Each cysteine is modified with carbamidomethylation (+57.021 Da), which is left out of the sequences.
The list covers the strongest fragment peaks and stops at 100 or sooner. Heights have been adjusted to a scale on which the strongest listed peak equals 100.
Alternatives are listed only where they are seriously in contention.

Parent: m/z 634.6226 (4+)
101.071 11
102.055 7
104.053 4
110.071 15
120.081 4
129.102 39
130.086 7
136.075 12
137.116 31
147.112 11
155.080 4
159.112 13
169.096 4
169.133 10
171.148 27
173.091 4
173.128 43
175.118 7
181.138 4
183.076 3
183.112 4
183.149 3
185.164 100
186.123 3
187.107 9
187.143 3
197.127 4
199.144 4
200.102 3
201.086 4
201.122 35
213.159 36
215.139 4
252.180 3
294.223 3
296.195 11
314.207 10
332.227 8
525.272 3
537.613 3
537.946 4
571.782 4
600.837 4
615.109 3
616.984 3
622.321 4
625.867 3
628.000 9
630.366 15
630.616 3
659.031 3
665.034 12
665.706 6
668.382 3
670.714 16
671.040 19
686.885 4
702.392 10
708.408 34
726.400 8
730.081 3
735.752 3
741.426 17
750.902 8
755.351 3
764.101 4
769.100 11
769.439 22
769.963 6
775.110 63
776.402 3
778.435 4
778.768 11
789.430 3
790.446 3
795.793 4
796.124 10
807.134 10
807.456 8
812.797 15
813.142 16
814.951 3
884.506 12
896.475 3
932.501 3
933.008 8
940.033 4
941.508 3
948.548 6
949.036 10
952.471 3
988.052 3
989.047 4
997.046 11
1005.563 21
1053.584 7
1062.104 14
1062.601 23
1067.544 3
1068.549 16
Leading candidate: VLTVINQTQKENLRKFYKGKK, 99%
Mods: none
Elemental formula: C115H195N33O31
Theoretical neutral mass: 2534.4697 Da
Mass error: -3.3 ppm
Backbone bonds with an ion: 11 of 20
Order not shown by the fragments: T8-Q9, K10-L13, R14-K18, G19-K20
Assignments: 185.16 [a2], 775.11 [y19 3+], 173.13 [int(TV-CO)], 129.10 [y1-H2O], 213.16 [b2], 201.12 [int(TV)], 708.41 [y17 3+], 1062.60 [y17 2+ iso1], 1005.56 [y16 2+], 741.43 [b13 2+], 670.71 [y16 3+], 812.80 [y20 3+], 630.37 [precursor-NH3 4+], 1062.10 [y17 2+], 884.51 [y14 2+], 136.08 [imm Y], 147.11 [y1], 296.20 [b3-H2O], 101.07 [imm Q], 997.05 [y16-NH3 2+], 314.21 [b3], 332.23 [y3], 130.09 [y1-NH3], 102.06 [imm E], 1053.58 [y17-NH3 2+], 769.96 [y12 2+], 948.55 [y15 2+], 120.08 [imm F], 183.11 [int(TV-H2O)], 940.03 [y15-NH3 2+], 215.14 [int(LT)], 197.13 [int(LT-H2O)], 186.12 [int(KG)], 187.14 [int(LT-CO)], 630.62 [precursor-NH3 4+ iso1]

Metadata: The sample was prepared from Homo sapiens. Conditions of this sample: material: cell lysate; method: SILAC, Q Exactive; silac pair: MCF-10A vs MCF-7. Digestion protease: trypsin. Which fragmentation method? HCD.